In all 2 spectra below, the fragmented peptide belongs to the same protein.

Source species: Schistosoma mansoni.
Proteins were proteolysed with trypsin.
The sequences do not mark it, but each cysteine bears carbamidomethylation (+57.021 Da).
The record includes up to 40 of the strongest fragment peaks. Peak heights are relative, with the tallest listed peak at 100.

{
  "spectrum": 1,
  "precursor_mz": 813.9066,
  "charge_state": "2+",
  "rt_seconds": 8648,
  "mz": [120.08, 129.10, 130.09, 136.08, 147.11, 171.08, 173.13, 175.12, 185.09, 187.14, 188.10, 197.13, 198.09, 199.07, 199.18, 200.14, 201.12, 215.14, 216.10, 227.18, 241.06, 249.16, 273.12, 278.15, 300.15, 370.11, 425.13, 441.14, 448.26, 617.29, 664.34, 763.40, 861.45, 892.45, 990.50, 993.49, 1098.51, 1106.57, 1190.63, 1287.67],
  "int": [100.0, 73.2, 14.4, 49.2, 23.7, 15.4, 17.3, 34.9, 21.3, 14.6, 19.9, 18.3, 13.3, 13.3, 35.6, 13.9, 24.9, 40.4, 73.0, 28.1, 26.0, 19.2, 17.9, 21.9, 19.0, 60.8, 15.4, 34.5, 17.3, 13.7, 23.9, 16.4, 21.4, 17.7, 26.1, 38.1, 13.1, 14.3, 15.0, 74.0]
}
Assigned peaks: {"immonium F": 120.08, "y1-H2O": 129.10, "y1-NH3": 130.09, "y1": 147.11, "a2": 188.10, "b2-H2O": 198.09, "b2-NH3": 199.07, "b2": 216.10, "b3": 273.12, "y2": 278.15, "y4": 448.26, "b6-NH3": 617.29, "y6": 664.34, "y7": 763.40, "y8": 892.45, "y9": 993.49, "y10": 1106.57}
ID: NTGFTLTEVTDAVMK [secure]

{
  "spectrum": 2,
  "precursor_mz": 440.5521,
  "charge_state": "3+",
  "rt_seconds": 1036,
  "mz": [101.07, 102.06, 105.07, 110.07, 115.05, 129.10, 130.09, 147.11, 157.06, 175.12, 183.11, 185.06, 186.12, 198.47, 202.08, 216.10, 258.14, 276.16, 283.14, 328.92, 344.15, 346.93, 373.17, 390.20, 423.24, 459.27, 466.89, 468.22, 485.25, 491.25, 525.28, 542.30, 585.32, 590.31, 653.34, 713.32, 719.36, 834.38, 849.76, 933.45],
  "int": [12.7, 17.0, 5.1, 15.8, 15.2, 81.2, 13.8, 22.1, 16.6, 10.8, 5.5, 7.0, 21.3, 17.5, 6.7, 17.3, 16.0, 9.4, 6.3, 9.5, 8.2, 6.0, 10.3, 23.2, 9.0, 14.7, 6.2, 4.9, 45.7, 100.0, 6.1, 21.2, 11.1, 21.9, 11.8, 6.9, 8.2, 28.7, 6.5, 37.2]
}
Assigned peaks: {"immonium E": 102.06, "y1-H2O": 129.10, "y1-NH3": 130.09, "y1": 147.11, "b2-NH3": 185.06, "int(GK)": 186.12, "b2": 202.08, "int(TN)": 216.10, "y2-H2O": 258.14, "y2": 276.16, "int(VDE)": 344.15, "y3-NH3": 373.17, "y3": 390.20, "y4": 491.25, "y5": 590.31, "b7-NH3": 713.32, "y6": 719.36, "y7": 834.38, "y8": 933.45}
ID: SNGKVDEVTNEK [secure]

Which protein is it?
ATP-diphosphohydrolase 1 (ATPDase1, Q7YTA4).

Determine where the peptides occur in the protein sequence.
SNGKVDEVTNEK (98-109), NTGFTLTEVTDAVMK (407-421).

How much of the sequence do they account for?
The covered part amounts to 27 of 544 residues (5%).